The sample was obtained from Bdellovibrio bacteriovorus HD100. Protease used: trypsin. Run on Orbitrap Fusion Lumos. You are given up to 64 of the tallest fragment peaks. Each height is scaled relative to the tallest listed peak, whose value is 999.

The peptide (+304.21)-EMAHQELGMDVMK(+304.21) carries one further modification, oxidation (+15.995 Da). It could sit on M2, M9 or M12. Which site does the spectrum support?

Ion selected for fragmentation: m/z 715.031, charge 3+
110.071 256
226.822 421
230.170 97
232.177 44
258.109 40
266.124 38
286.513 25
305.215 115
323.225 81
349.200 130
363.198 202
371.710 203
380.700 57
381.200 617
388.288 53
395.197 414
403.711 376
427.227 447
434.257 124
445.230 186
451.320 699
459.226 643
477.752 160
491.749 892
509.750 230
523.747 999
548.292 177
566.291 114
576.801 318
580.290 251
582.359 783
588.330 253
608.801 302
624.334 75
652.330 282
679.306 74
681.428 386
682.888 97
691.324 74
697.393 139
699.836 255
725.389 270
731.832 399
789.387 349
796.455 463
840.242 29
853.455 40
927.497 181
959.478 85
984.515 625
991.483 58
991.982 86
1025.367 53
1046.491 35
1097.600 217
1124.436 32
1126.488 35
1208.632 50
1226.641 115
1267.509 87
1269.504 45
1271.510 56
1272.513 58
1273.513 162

Site assignment: M2 ((+304.21)-EM(+15.99)AHQELGMDVMK(+304.21)). The site that agrees with b5++ at 459.226, b6++ at 523.747 and y6+ at 984.515 is M2 and not M9. b5++ at 459.226, b6++ at 523.747 and y2+ at 582.359 can be matched with the modification on M2, but not with it on M12.

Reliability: near certain
Marked peaks: b6++ (523.747), y2+ (582.359), y1+ (451.320), b5++ (459.226), y6+ (984.515), y4+ (796.455), b4++ (395.197), b10++ (731.832), y3+ (681.428), b4+ (789.387), b8++ (608.801), b3+ (652.330), b4-CH4SO+ (725.389), immonium H (110.071), b3-CH4SO+ (588.330), b7++ (580.290), y7+ (1097.600), y5+ (927.497), b1+ (434.257), tag ion (305.215), y8+ (1226.641), a3+ (624.334), y8-H2O+ (1208.632), int QE (258.109), int HQ (266.124), b6+ (1046.491)